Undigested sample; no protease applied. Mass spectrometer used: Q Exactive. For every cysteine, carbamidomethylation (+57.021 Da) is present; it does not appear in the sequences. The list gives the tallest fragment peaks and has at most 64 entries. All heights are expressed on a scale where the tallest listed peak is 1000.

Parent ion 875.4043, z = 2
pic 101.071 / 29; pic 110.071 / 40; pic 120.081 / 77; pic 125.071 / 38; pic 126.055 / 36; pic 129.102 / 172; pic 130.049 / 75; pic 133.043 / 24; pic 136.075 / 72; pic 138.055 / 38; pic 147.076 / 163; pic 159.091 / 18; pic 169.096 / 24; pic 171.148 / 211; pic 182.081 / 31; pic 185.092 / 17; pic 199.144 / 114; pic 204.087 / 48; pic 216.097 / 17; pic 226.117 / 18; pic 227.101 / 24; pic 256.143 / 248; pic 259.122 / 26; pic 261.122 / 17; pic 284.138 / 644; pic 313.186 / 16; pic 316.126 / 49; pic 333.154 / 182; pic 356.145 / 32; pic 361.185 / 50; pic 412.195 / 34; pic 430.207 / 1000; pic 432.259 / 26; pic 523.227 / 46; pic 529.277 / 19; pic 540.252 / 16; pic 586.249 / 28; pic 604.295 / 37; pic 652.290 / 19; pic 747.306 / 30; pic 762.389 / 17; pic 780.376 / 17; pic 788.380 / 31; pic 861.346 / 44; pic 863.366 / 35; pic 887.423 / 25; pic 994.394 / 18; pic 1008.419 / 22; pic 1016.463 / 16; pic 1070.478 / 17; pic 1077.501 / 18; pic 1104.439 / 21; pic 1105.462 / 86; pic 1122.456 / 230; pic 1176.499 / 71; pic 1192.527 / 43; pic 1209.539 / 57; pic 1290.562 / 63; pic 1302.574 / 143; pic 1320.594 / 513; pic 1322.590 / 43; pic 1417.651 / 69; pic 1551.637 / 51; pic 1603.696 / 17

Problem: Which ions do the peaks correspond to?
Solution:
m/z 147.08: y1 +Q
m/z 333.15: y2 +W
m/z 430.21: y3 +P
m/z 887.42: y7
m/z 1016.46: y8 +E
m/z 1176.50: y9 +C
m/z 1290.56: y10 +N
m/z 1551.64: y13 +GGF
m/z 199.14: b2 +VV
m/z 313.19: b4 +GG
m/z 863.37: b8
m/z 1192.53: b11 +KNS
m/z 1320.59: b12 +Q
m/z 1417.65: b13 +P
m/z 130.05: y1-17
m/z 316.13: y2-17
m/z 412.20: y3-18
m/z 540.25: y4-18
m/z 1302.57: b12-18
m/z 652.29: b12-17^2+
m/z 171.15: a2
m/z 216.10: internal-SQ
m/z 226.12: internal-QP
m/z 256.14: internal-PW-28
m/z 284.14: internal-PW
m/z 361.19: internal-VGGF
m/z 101.07: immonium Q
m/z 120.08: immonium F
m/z 133.04: immonium C(cam)
m/z 159.09: immonium W

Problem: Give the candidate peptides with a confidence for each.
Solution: VVGGFNCEKNSQPWQ (99%)

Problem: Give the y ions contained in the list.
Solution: y1, y2, y3, y7, y8, y9, y10 and y13.

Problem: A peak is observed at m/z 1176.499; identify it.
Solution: The peak at m/z 1176.499 is the ion y9, which here means the last 9 residues (CEKNSQPWQ), charge 1+.

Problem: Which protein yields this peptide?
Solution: Kallikrein 1-related peptidase b8 (Klk1b8, P07628), residues 25 to 39 (shared; other genes: 2).